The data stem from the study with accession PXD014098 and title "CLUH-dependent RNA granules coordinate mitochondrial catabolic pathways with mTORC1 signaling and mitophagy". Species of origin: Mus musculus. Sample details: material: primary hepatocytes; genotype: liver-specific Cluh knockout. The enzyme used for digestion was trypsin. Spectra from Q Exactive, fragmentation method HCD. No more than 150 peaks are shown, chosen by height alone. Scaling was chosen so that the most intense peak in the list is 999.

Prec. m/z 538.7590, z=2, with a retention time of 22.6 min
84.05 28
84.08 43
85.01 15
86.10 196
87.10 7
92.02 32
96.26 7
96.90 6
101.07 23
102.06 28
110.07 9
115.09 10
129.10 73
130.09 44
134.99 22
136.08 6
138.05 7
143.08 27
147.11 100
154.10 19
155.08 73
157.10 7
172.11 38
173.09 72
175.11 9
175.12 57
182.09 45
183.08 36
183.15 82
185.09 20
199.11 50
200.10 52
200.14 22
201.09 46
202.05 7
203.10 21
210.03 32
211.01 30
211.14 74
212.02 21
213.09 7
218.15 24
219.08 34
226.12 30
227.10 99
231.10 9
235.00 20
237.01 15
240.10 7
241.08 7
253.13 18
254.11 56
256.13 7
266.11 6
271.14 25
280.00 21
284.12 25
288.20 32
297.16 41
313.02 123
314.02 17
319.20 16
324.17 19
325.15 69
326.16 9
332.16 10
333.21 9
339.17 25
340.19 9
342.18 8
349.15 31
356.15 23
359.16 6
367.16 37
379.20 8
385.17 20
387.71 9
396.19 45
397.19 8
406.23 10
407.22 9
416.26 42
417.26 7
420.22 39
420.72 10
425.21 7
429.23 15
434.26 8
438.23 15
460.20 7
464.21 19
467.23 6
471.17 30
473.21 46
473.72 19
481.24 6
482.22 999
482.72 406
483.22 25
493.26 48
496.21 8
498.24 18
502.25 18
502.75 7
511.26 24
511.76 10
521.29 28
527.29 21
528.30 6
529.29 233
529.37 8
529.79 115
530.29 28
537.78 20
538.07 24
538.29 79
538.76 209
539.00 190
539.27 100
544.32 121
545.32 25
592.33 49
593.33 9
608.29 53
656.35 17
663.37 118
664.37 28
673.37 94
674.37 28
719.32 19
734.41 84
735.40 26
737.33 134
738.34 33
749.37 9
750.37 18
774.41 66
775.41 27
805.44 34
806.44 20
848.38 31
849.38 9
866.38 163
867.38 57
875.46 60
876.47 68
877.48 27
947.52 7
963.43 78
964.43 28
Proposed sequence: LPEEDSSTAK - very strong, 99%
Modified residues: none | Theoretical neutral mass: 1075.5033 Da | Precursor error: +0.1 ppm | Protein: Molybdenum cofactor biosynthesis protein 1 (Mocs1, Q5RKZ7) | Organism: Mus musculus | Order not shown by the fragments: none
Interpreted peaks:
84.05  immonium E-H2O
84.08  immonium K-NH3
86.10  immonium L/I
87.10  immonium L/I iso1
102.06  immonium E
129.10  y1-H2O
130.09  y1-NH3
147.11  y1
155.08  internal TA-H2O
173.09  internal TA
183.15  a2
199.11  internal PE-CO
200.14  y2-H2O
211.14  b2
218.15  y2
227.10  internal PE
319.20  y3
340.19  b3
356.15  internal PEE
406.23  y4
471.17  internal PEED
473.21  y9-H2O++
473.72  y9-H2O++ iso1
482.22  y9++
482.72  y9++ iso1
483.22  y9++ iso2
493.26  y5
538.76  parent++
539.27  parent++ iso1
608.29  y6
719.32  y7-H2O
737.33  y7
738.34  y7 iso1
866.38  y8
867.38  y8 iso1
963.43  y9
964.43  y9 iso1
Apparently also in the isolation window: EATTEQQLR, 2+, precursor 538.27. Ions: y1 175.12, b2 201.09, y2 288.20, y3 416.26, y4 544.32, y5 673.37, y6 774.41, y7 875.46